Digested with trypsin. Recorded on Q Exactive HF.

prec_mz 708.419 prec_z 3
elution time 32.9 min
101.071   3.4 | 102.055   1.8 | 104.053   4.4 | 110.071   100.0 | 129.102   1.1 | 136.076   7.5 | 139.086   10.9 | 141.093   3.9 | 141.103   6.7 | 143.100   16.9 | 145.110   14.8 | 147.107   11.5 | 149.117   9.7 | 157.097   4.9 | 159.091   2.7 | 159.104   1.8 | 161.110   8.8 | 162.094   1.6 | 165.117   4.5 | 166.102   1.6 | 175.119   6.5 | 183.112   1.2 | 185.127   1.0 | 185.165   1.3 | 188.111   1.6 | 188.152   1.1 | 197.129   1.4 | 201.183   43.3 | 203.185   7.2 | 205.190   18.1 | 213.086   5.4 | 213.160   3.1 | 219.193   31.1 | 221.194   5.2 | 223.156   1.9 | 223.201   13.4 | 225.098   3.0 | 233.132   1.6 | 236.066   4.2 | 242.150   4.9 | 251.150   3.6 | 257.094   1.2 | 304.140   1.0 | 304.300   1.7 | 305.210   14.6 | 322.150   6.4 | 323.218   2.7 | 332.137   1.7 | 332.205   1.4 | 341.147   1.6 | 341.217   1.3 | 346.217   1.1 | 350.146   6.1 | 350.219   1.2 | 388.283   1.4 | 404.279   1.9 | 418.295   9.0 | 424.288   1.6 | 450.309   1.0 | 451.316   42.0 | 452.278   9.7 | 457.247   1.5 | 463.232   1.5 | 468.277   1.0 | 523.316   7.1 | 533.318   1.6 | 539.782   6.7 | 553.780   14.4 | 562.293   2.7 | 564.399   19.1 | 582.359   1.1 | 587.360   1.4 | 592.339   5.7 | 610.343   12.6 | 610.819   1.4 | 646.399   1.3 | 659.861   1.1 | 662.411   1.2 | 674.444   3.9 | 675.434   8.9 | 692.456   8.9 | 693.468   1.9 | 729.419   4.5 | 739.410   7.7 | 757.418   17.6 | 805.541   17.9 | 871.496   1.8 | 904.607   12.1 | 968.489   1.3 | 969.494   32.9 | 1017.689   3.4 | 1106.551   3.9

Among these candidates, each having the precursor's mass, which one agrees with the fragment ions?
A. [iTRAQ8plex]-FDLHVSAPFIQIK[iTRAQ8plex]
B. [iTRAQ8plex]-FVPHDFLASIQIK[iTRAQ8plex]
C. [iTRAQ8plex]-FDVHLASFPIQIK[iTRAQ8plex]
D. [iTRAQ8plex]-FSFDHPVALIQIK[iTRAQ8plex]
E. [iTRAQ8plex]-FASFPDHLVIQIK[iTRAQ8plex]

Selected: E, [iTRAQ8plex]-FASFPDHLVIQIK[iTRAQ8plex].

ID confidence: almost certain, 99%
Fragment annotation:
ion	m/z
y1	451.316
y2	564.399
y3	692.456
y4	805.541
y5	904.607
y6	1017.689
b1	452.278
b2	523.316
b3	610.343
b4	757.418
b6	969.494
b7	1106.551
b7^2	553.780
b9^2	659.861
y3-H2O	674.444
y3-NH3	675.434
b3-H2O	592.339
b4-H2O	739.410
a1	424.288
a4	729.419
LV-CO internal	185.165
PD internal	213.086
LV internal	213.160
HL-CO internal	223.156
IQ internal	242.150
HL internal	251.150
VIQ internal	341.217
PDH internal	350.146
HLV internal	350.219
PDHLV internal	562.293
Imm-Q	101.071
Imm-H	110.071
whole tag	305.210